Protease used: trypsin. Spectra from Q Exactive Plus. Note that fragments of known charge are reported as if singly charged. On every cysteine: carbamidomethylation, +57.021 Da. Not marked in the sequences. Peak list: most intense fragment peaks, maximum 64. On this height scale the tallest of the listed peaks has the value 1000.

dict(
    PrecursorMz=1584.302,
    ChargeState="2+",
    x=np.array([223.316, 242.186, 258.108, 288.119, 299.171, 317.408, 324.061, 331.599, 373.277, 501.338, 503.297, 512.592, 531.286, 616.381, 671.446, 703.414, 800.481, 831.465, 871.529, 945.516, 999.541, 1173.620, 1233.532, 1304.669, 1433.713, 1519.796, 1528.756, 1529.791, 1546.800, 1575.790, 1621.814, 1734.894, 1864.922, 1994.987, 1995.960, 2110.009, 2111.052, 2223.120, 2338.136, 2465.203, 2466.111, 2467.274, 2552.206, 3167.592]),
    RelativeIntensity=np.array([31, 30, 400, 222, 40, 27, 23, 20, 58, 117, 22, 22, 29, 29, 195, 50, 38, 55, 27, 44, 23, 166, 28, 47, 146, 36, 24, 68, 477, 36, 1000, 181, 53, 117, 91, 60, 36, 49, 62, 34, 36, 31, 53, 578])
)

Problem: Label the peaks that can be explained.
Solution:
ion	m/z
b2	242.186
int AEG	258.108
int ANL	299.171
y3	373.277
y4	501.338
b4	503.297
b5	616.381
y6	671.446
b6	703.414
y7	800.481
b8	831.465
y8	871.529
b9	945.516
b11	1173.620
b12	1304.669
b13	1433.713
b14-NH3	1529.791
b14	1546.800
parent-NH3(2+)	1575.790
y14	1621.814
y15	1734.894
y17	1994.987
y18	2110.009
y19	2223.120
y22	2465.203
y23	2552.206
parent	3167.592

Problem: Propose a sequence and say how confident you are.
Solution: IKFNLSGANLDMELPEETYMAEGLQIIK
Match confidence: near certain, 99%

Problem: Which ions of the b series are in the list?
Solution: b2, b4, b5, b6, b8, b9, b11, b12, b13 and b14.

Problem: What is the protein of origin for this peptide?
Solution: Peptidyl-prolyl cis-trans isomerase (NVIE_012080, A0A060HPH9), residues 165 to 192.